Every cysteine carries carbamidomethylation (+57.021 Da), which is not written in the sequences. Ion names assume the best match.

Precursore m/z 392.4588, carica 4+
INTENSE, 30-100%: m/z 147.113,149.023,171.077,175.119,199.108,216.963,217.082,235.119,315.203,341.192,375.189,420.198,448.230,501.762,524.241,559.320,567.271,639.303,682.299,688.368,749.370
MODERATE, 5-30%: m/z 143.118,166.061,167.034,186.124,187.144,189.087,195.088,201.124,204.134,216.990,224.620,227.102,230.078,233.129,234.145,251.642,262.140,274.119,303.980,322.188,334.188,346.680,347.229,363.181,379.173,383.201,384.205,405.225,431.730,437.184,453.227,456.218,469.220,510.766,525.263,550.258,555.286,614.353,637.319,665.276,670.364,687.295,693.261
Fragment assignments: b2 = 235.119, b4 = 448.230, y1 = 147.113, y3 = 341.192, y7 = 749.370, y10-H2O++ = 501.762, y7++ = 375.189, y8++ = 431.730, y10++ = 510.766, y2 = 204.134, y4 = 456.218, y5 = 555.286, y2-H2O = 186.124, y6++ = 346.680, b3 = 334.188, b4++ = 224.620
Match: PHVNVGTIGHVDHGK (99%)
Modified residues: none
Theoretical neutral mass: 1565.8063 Da
Precursor error: -0.1 ppm
Share of listed intensity explained: 29%
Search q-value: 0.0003
Protein match: Elongation factor Tu, mitochondrial (TUFM, P49410)
Location: 56-70
Observed mass: 1565.806 Da
Order not shown by the fragments: P1-H2, G6-T7

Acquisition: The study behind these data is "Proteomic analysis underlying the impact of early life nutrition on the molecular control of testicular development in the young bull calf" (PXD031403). Biological source: Bos taurus. Sample conditions: material: testes parenchyma. The proteins had been digested by trypsin. MS/MS on Q Exactive, fragmentation by HCD.